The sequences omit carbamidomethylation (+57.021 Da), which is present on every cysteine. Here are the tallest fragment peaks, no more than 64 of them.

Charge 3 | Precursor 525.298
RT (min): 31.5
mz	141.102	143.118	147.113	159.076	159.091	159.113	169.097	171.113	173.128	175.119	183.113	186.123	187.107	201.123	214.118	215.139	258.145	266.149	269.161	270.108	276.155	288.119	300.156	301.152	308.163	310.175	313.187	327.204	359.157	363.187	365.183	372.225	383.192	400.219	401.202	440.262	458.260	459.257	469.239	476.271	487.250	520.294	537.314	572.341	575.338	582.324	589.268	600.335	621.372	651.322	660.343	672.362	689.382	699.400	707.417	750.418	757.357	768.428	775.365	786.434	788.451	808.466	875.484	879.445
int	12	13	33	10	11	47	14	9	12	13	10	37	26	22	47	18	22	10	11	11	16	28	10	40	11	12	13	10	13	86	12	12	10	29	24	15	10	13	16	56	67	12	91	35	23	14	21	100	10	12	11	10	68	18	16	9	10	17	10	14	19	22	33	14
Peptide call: KATGEIVSVNVISEK (99%)
Chemical formula: C68H120N18O24
Calculated mass: 1572.8723 Da
Intensity explained: 73%
Bonds covered: 10 of 14
Protein: 60S ribosomal protein L20 (MMYC01_200663, A0A175WJ80)
Organism: Madurella mycetomatis
Measured neutral mass: 1572.872 Da
Annotated peaks:
b6: 600.335
y3: 363.187
y6: 689.382
b5: 487.250
y4: 476.271
int(VS-CO): 159.113
int(VN): 214.118
int(SVN): 301.152
int(VN-CO): 186.123
a6: 572.341
y8: 875.484
y1: 147.113
int(VSVN): 400.219
int(TGE): 288.119
int(VS): 187.107
int(TGEI): 401.202
y5: 575.338
y2-H2O: 258.145
int(IS): 201.123
y7: 788.451
b7: 699.400
b8-H2O: 768.428
b5-H2O: 469.239
y2: 276.155
b8: 786.434
int(VS-H2O): 169.097
b6-H2O: 582.324
int(ATGE): 359.157
a5: 459.257
int(VNV): 313.187
int(IS-CO): 173.128
int(TGE-H2O): 270.108
int(NVI): 327.204
int(TG): 159.076
y4-H2O: 458.260
int(GEI): 300.156
b2-NH3: 183.113
y6-NH3: 672.362

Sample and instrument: Organism(s): Madurella mycetomatis. Sample details: strain: MM55; material: mycelia; treatment: iron limitation; time: 7 days; medium: iron-deplete yeast nitrogen base with glucose and glutamine, pH 6.5; extract: SDS lysate, FASP tryptic digest. Proteins were cut into peptides with trypsin. The mass spectrometer used was Q Exactive, with HCD as the fragmentation method.